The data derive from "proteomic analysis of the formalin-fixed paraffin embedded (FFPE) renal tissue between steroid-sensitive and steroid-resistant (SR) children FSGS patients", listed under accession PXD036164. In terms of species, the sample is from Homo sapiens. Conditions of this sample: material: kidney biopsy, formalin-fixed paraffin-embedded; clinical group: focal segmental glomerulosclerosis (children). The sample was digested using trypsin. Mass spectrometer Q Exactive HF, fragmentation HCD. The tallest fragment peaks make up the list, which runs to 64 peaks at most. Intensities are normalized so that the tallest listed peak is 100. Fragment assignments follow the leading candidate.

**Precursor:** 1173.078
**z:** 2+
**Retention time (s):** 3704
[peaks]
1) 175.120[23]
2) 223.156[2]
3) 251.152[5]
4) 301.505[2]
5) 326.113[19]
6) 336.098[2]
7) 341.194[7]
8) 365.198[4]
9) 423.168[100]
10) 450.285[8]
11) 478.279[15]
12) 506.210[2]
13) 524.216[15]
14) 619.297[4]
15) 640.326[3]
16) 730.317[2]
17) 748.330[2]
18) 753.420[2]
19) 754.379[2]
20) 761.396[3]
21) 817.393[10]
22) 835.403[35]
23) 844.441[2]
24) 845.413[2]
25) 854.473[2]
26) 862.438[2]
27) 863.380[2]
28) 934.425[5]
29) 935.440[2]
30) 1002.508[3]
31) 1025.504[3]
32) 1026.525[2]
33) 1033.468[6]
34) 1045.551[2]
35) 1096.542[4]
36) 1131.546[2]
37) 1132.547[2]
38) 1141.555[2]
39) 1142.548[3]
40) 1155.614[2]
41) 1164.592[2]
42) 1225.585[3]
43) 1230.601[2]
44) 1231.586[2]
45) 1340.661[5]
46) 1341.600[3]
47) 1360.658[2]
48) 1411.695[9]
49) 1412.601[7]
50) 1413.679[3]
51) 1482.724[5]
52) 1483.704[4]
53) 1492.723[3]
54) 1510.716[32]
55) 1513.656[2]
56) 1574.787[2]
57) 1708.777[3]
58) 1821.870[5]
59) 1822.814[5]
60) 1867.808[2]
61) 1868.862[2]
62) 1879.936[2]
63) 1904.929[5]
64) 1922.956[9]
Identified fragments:
| m/z | ion |
|---|---|
| 175.120 | y1+ +R |
| 326.113 | y2+ +C(triox) |
| 423.168 | y3+ +P |
| 524.216 | y4+ +T |
| 835.403 | y7+ +PTL |
| 934.425 | y16++ |
| 251.152 | b2+ +HL |
| 365.198 | b4+ +GG |
| 478.279 | b5+ +I |
| 761.396 | b7+ +PW |
| 1025.504 | b9+ +TY |
| 1096.542 | b10+ +A |
| 1225.585 | b11+ +E |
| 1510.716 | b14+ +DAV |
| 1922.956 | b18+ |
| 506.210 | y4-H2O+ |
| 619.297 | y5-H2O+ |
| 817.393 | y7-H2O+ |
| 1231.586 | y11-H2O+ |
| 844.441 | b8-H2O+ |
| 1492.723 | b14-H2O+ |
| 1904.929 | b18-H2O+ |
| 223.156 | a2+ |
| 450.285 | a5+ |
| 748.330 | int PWTYAE |
Candidate sequences:
1) HLGGIPWTYAEDAVPTLTPC(triox)R [90%]
Modified residues: trioxidation on C20; Molecular formula: C104H157N27O33S; Calculated mass: 2344.1158 Da; Share of listed intensity explained: 73%; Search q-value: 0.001; Organism: Homo sapiens; Observed mass: 2344.141 Da; Residues whose order the peaks leave open: H1-L2, P6-W7, T8-Y9, D12-V14, P15-L17